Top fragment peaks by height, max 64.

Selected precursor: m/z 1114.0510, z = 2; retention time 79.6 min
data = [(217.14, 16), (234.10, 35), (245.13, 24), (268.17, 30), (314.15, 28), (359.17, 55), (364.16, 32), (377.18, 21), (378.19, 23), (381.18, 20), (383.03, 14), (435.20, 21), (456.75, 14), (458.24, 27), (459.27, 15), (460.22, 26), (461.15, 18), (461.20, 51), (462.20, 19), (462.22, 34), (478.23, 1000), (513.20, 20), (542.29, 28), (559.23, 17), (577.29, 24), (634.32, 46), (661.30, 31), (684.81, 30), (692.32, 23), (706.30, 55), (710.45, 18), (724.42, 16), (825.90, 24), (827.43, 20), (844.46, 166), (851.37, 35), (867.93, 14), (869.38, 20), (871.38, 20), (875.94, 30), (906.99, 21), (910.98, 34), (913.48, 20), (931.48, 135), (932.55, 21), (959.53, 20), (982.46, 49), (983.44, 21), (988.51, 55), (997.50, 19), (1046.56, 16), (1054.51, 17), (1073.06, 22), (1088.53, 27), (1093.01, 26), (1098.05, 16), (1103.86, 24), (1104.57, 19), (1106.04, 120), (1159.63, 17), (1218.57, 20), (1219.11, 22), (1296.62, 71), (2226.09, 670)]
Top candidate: AKEDDFYLSNISPLGVPFNT, probability 99%
Modified residues: none; Formula: C102H151N23O33; Calculated mass: 2226.0845 Da; Precursor error: +1.3 ppm; Bonds covered: 12 of 19; Protein: Uncharacterized protein (SAMN05444388_11124, A0A1M5T826); Residues: 359-378; Precursor neutral mass: 2226.087 Da; Peptide ends: one end was not made by the enzyme
Peak assignments:
y4	478.23
y8	844.46
y9	931.48
b11	1296.62
int PFN	359.17
b6	706.30
y4-NH3	461.20
b8	982.46
y6	634.32
b7-H2O	851.37
y3-NH3	364.16
int PLG	268.17
y4-H2O	460.22
y5	577.29
b15++	825.90
b12++	692.32
y8-NH3	827.43
y3	381.18
b7	869.38
y9-H2O	913.48
b18++	997.50
b19++	1054.51
b5	559.23

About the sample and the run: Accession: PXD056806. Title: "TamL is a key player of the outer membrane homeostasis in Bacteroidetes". Species: Flavobacterium johnsoniae. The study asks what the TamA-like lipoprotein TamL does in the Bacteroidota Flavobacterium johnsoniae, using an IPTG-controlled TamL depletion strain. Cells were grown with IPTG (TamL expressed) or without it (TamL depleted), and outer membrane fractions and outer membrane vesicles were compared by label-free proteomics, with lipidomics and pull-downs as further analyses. Recorded for this sample: medium: CYE medium. Proteolytic enzyme: trypsin. Instrument of acquisition: timsTOF Pro.